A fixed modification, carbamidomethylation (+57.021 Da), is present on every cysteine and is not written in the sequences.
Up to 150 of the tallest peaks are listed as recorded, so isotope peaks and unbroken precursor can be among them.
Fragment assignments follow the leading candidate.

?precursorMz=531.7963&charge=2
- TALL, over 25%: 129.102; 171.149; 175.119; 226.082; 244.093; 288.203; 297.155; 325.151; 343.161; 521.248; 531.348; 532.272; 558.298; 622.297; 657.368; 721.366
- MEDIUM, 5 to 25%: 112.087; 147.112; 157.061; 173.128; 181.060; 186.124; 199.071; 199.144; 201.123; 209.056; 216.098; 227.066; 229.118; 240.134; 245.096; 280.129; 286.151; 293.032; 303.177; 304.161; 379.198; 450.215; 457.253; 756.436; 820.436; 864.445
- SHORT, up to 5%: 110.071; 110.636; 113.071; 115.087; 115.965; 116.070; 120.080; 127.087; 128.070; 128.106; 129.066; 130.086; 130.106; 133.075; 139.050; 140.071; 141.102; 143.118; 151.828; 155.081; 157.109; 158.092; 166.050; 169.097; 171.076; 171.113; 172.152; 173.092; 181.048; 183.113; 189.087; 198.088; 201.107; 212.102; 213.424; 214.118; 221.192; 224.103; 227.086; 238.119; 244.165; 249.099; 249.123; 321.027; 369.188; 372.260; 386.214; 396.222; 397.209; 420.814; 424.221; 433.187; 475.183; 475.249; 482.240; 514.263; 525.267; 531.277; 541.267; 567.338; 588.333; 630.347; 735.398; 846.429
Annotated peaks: 147.112 = y1 +K; 244.165 = y2 +P; 372.260 = y3 +K; 588.333 = y5 +SE; 735.398 = y6 +F; 864.445 = y7 +E; 199.144 = b2 +VV; 475.249 = b4 +EF; 129.102 = y1-H2O; 130.086 = y1-NH3; 846.429 = y7-H2O; 171.149 = a2; 120.080 = imm. F; 130.106 = y1-H2O+i; 172.152 = a2+i
Rank 1: VVEFSEKPK
Confidence: 90%
Modified residues: none; Formula: C49H79N11O15; Theoretical neutral mass: 1061.5757 Da; Backbone bonds with an ion: 6 of 8; Source protein: Glucose-1-phosphate adenylyltransferase (glgC, Q31QN4); Stretches of unproven order: S5-E6

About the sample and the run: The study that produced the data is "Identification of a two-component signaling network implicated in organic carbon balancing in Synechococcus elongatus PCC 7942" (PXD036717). The sample derives from Synechococcus elongatus PCC 7942 = FACHB-805. Experimental condition: strain: PCC 7942; material: cells; genotype: sucrose export strain (CscB-SPS); extract: streptavidin-enriched biotinylated proteins; comparison: ManS-APEX2 bait versus parent strain without fusion. Proteins were cut into peptides with trypsin. Acquisition instrument: Q Exactive. Processing: isotope clusters collapsed and converted to charge 1; other peaks left as measured.